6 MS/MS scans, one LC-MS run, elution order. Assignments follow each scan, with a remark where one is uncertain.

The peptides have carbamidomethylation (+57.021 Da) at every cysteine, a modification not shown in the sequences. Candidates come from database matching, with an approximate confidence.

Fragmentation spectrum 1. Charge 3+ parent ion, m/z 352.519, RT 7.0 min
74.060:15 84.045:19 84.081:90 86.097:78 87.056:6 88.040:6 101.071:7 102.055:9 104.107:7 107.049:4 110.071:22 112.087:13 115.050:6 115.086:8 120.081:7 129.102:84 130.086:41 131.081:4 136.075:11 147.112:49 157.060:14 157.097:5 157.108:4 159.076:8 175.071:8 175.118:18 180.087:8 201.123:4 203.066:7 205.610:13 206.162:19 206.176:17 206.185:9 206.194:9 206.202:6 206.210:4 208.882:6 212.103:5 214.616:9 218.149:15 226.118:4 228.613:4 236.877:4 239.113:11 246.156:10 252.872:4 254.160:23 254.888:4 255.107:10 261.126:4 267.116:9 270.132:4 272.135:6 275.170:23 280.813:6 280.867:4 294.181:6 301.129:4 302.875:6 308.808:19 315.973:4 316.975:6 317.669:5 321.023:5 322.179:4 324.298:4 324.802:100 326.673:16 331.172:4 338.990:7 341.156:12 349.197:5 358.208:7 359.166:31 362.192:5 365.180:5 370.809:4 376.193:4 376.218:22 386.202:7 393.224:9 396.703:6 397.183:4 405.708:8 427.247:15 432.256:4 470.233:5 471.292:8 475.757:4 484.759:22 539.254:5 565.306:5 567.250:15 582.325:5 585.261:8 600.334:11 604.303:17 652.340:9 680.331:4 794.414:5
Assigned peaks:
  147.112 y1+
  74.060 y1++
  218.149 y2+
  275.170 y3+
  376.218 y4+
  600.334 y6+
  349.197 y7++
  427.247 y8++
  484.759 y9++
  203.066 b2+
  359.166 b3+
  180.087 b3++
  228.613 b4++
  567.250 b5+
  680.331 b6+
  129.102 y1-H2O+
  130.086 y1-NH3+
  201.123 y2-NH3+
  358.208 y4-H2O+
  471.292 y5-H2O+
  582.325 y6-H2O+
  475.757 y9-H2O++
  341.156 b3-H2O+
  175.071 a2+
  331.172 a3+
  539.254 a5+
  652.340 a6+
  84.081 Imm-K-NH3
  86.097 Imm-L/I
  88.040 Imm-D
  112.087 Imm-R-NH3
Rank 1: SDRPE(-h2o)LTGAK
Match probability: 75%
Other contenders: SDRPELT(-h2o)GAK, probability 10%
Positional isomers that this scan does not fully resolve.

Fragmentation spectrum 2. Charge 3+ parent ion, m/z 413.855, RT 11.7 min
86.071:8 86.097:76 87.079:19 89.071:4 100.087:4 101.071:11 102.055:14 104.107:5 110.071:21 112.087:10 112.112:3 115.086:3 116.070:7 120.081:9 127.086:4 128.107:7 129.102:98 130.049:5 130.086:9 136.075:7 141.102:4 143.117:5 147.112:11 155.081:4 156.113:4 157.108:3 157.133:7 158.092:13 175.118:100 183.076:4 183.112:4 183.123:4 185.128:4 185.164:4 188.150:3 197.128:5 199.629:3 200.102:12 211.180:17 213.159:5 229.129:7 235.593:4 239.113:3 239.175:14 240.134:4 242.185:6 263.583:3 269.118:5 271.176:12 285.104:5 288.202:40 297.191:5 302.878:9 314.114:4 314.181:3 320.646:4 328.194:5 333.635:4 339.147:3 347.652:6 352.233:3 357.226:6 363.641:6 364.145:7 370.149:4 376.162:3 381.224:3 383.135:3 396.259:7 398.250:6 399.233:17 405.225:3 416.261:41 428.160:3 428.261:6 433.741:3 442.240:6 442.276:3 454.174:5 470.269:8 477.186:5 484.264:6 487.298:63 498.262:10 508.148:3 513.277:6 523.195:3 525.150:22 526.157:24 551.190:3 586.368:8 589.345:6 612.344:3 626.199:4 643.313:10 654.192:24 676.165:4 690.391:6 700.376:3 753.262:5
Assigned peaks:
  175.118 y1+
  288.202 y2+
  416.261 y3+
  487.298 y4+
  586.368 y5+
  376.162 y9+++
  242.185 b2+
  525.150 b4+
  654.192 b5+
  753.262 b6+
  157.108 y1-H2O+
  158.092 y1-NH3+
  271.176 y2-NH3+
  398.250 y3-H2O+
  399.233 y3-NH3+
  470.269 y4-NH3+
  626.199 a5+
  200.102 internal AQ
  86.097 Imm-L/I
  101.071 Imm-Q
  102.055 Imm-E
  112.087 Imm-R-NH3
Rank 1: LKDDEVAQLR + an iron(III) ion in place of three protons (+52.911 Da) (site open)
Match probability: 90%
Other contenders: nothing close

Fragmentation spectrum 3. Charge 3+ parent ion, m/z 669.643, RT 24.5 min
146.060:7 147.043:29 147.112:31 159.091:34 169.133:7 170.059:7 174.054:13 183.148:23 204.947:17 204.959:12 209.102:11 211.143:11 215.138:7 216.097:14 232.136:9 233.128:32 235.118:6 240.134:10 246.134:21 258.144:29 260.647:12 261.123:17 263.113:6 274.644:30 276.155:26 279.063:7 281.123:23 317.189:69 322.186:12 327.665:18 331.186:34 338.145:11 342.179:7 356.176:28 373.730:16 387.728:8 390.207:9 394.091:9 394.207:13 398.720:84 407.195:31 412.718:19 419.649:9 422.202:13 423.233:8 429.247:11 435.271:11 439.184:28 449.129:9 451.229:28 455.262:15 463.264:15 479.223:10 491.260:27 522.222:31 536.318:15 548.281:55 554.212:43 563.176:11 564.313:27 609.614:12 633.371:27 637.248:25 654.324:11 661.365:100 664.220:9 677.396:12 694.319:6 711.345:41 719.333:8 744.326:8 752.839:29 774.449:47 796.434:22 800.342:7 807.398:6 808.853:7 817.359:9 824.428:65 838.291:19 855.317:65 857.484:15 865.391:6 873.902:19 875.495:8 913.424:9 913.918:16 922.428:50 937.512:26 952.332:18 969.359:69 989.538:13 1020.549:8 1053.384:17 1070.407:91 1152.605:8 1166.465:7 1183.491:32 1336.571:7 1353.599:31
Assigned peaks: none made
Rank 1: no confident match

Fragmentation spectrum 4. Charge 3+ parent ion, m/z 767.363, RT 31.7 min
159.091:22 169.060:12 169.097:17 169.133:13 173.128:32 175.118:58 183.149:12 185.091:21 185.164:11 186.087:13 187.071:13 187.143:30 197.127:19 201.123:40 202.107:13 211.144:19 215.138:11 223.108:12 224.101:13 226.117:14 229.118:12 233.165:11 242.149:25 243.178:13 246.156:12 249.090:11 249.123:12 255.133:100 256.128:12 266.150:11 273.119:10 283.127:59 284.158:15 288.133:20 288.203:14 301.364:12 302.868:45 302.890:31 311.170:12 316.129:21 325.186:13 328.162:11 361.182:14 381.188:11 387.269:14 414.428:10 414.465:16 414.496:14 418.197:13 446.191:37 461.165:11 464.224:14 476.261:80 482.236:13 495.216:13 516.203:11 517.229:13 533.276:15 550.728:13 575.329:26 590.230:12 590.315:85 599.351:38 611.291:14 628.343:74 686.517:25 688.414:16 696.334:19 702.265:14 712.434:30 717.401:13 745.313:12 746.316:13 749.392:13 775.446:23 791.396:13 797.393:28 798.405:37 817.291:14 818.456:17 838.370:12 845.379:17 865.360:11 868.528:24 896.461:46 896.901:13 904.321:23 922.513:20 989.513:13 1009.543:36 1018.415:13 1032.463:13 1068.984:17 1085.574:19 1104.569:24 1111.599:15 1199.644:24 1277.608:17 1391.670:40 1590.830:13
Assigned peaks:
  175.118 y1+
  476.261 y4+
  575.329 y5+
  688.414 y6+
  775.446 y7+
  922.513 y8+
  1009.543 y9+
  516.203 b4+
  702.265 b6+
  817.291 b7+
  904.321 b8+
  550.728 b10-H2O++
Rank 1: ERDDGEDSLTATSFSLVPFGR isolated at M+1
Match probability: 99%
Other contenders: nothing close
Molecular formula: C98H151N27O37; Residues the ladder does not order: E1-D4, G5-E6, L9-T12, P18-G20

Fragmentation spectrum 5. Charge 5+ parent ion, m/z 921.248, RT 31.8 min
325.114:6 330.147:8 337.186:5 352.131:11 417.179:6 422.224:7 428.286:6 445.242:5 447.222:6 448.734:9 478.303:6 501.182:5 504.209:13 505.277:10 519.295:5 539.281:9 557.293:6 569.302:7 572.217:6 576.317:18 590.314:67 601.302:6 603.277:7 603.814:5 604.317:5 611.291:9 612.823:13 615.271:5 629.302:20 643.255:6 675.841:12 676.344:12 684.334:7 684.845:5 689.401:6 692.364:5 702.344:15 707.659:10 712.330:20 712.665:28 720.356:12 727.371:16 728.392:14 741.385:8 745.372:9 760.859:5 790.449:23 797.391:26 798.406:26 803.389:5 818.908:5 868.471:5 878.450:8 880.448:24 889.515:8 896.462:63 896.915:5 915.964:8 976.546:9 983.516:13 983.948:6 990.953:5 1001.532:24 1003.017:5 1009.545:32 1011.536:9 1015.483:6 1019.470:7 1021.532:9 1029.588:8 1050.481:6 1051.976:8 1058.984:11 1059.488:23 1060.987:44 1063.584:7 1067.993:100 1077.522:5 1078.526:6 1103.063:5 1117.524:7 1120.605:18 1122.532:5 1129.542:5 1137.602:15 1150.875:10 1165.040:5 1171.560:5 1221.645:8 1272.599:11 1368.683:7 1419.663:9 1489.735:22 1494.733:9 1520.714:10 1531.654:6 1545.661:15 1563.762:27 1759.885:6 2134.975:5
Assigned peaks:
  798.406 y12++
  1021.532 b9-H2O+
  603.814 b11-H2O++
  604.317 b11-H2O++ iso1
Rank 1: RPQYSNPPVQGEVMENADNQGAGEQGRPVRQNMYRGYRPR
Match probability: 15%
Other contenders: DFLQAQQVQ(deam)SPVELYSDWLSVGHVDEFLSFVPTSDQKGFR isolated at M+2, probability 10%; DFLQAQ(deam)QVQSPVELYSDWLSVGHVDEFLSFVPTSDQKGFR isolated at M+2, probability 10%; DFLQAQQ(deam)VQSPVELYSDWLSVGHVDEFLSFVPTSDQKGFR isolated at M+2, probability 10%

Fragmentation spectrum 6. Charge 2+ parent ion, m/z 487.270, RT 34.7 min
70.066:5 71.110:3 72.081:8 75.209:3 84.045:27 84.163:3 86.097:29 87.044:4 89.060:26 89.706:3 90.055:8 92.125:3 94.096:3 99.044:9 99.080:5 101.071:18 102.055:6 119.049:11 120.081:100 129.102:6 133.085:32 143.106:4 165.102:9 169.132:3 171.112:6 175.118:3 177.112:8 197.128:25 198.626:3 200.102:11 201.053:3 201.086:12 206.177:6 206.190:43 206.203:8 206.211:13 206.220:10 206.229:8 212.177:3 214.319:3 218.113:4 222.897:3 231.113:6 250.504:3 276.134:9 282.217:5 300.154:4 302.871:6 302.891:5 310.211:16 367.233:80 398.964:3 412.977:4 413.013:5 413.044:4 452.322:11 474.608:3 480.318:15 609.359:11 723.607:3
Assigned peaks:
  90.055 y1+
  218.113 y2+
  197.128 b2+
  310.211 b3+
  367.233 b4+
  480.318 b5+
  609.359 b6+
  200.102 y2-H2O+
  201.086 y2-NH3+
  169.132 a2+
  282.217 a3+
  452.322 a5+
  171.112 internal GL
  276.134 internal FQ
  300.154 internal GLE
  84.045 Imm-E-H2O
  86.097 Imm-L/I
  101.071 Imm-Q
  102.055 Imm-E
  120.081 Imm-F
Rank 1: (+26)-LGLGLEFQA
Match probability: 90%
Other contenders: nothing close
Residues the ladder does not order: L1-G2

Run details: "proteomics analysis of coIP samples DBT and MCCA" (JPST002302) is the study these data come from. The analysed material came from Mus musculus. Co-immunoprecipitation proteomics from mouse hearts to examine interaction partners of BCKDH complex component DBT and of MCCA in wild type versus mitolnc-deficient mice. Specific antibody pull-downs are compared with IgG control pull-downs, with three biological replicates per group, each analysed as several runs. Sample details: genotype: wild type; treatment: anti-MCCA antibody pull-down. Proteins were digested with trypsin. Peptides were fragmented with HCD and the spectra were recorded on Q Exactive.